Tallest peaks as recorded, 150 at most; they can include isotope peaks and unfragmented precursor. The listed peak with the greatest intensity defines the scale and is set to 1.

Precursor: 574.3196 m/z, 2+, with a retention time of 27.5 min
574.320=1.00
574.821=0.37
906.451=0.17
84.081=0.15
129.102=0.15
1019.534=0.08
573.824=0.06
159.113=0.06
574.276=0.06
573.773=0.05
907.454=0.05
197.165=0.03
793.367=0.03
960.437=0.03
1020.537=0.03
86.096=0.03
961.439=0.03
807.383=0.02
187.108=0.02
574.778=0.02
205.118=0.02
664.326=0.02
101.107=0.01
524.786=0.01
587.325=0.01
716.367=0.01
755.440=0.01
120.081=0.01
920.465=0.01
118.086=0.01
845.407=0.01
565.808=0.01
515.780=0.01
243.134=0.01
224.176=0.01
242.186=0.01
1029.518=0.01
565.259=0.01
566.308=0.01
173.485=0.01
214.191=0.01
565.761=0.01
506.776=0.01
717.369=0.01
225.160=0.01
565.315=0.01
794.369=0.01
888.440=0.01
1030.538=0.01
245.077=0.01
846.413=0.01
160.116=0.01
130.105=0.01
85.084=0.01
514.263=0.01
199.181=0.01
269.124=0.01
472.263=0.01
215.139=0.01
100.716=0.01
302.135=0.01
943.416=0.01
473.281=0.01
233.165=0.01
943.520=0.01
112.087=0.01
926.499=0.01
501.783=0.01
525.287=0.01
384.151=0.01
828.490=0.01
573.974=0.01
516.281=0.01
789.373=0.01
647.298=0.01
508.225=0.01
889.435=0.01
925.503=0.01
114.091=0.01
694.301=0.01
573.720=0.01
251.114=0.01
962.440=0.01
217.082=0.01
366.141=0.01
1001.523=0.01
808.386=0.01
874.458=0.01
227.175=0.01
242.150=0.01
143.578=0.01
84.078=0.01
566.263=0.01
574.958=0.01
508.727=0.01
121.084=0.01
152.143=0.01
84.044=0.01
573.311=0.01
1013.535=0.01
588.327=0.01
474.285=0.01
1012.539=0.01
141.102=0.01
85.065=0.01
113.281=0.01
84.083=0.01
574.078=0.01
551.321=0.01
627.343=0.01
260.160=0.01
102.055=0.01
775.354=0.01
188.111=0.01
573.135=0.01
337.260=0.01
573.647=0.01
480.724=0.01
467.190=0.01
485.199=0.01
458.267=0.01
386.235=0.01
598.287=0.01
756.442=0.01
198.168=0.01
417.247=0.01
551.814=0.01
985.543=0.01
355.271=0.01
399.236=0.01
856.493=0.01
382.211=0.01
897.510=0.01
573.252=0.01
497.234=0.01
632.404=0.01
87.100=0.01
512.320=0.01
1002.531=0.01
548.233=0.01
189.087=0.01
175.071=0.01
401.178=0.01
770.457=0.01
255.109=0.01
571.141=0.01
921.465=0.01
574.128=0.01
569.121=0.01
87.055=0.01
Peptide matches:
1) KIIERDTSSV [0.99]
PTMs: none; Theoretical neutral mass: 1146.6245 Da; Share of listed intensity explained: 72%; Cleavages seen: 9 of 9; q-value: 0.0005; Observed mass: 1146.625 Da
Peaks accounted for: Imm-E-H2O (84.044), Imm-K-NH3 (84.081), Imm-K-NH3 13C (85.084), Imm-L/I (86.096), Imm-L/I 13C (87.100), a1 (101.107), Imm-E (102.055), Imm-R-NH3 (112.087), y1 (118.086), int SS (175.071), y2-H2O (187.108), y2-H2O 13C (188.111), int TS (189.087), int II-CO (199.181), y2 (205.118), a2 (214.191), int IE-CO (215.139), int DT (217.082), b2-H2O (224.176), b2-NH3 (225.160), int II (227.175), b2 (242.186), int IE (243.134), b3-H2O (337.260), b3 (355.271), int IER (399.236), int ERD (401.178), b8 2+ (472.263), b9-H2O 2+ (506.776), y5 (508.225), int IIER (512.320), int IERD (514.263), b9 2+ (515.780), b9 2+ 13C (516.281), prec-H2O 2+ (565.315), prec-NH3 2+ (565.808), prec-NH3 2+ 13C (566.308), prec 2+ (574.320), prec 2+ 13C (574.821), y6-NH3 (647.298), y6 (664.326), b6 (755.440), b6 13C (756.442), y7-H2O (775.354), y7 (793.367), y7 13C (794.369), a7 (828.490), b7 (856.493), y8-H2O (888.440), y8-H2O 13C (889.435), y8 (906.451), y8 13C (907.454), b8-H2O (925.503), b8-NH3 (926.499), b8 (943.520), y9-H2O (1001.523), y9-H2O 13C (1002.531), b9-H2O (1012.539), b9-NH3 (1013.535), y9 (1019.534), y9 13C (1020.537)

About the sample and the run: The sample analysed here came from Homo sapiens. The sample: run type: fraction series; strain: SK-N-MC expressing HLA-A*02:01; material: cells; health: Ewing sarcoma; treatment: interferon gamma; dose: 100 IU/mL; time: 24 h; extract: HLA class I peptides (bb7.2 immunoprecipitation); fraction: 10. Proteolytic digestion was not part of the sample preparation. MS/MS on Orbitrap Fusion, fragmentation by HCD.